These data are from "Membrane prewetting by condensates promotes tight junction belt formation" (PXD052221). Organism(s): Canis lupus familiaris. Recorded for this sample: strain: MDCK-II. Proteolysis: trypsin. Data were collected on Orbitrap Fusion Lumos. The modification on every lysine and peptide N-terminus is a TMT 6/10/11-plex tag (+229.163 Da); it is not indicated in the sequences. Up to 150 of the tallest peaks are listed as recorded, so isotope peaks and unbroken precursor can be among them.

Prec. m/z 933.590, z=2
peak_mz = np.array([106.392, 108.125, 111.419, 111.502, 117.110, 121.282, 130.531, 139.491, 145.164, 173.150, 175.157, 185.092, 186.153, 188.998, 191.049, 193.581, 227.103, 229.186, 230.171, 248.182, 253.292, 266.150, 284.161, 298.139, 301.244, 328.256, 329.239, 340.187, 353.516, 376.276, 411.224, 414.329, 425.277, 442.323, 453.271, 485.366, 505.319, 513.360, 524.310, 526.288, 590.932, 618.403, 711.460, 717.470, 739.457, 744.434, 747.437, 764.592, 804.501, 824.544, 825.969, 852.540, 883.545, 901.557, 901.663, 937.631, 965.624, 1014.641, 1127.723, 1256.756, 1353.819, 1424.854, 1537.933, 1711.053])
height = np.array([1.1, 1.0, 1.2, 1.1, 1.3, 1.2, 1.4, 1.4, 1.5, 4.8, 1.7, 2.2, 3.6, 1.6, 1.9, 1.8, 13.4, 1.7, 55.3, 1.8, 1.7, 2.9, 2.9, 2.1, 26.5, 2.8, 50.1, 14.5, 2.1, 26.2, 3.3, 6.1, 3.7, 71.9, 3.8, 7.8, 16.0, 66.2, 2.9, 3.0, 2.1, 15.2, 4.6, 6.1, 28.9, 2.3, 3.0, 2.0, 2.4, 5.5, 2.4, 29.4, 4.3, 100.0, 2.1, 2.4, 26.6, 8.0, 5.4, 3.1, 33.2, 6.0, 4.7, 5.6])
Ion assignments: 376.276: y1 | 505.319: y2 | 618.403: y3 | 717.470: y4 | 804.501: y5 | 901.557: y6 | 1014.641: y7 | 1127.723: y8 | 1256.756: y9 | 1353.819: y10 | 1424.854: y11 | 1537.933: y12 | 329.239: b1 | 442.323: b2 | 513.360: b3 | 739.457: b5 | 852.540: b6 | 965.624: b7 | 883.545: y6-H2O | 301.244: a1 | 414.329: a2 | 485.366: a3 | 711.460: a5 | 824.544: a6 | 937.631: a7 | 185.092: int PS | 227.103: int PE | 266.150: int PSV-H2O | 284.161: int PSV | 298.139: int APE | 340.187: int PEL | 411.224: int LAPE | 453.271: int PELI | 526.288: int PSVLE | 230.171: intact tag
Peptide call: VLAPELIPSVLEK
Confidence: near certain
Formula: C82[13C]8H154N16[15N]2O23 | Matched intensity: 91% | Observed mass: 1865.165 Da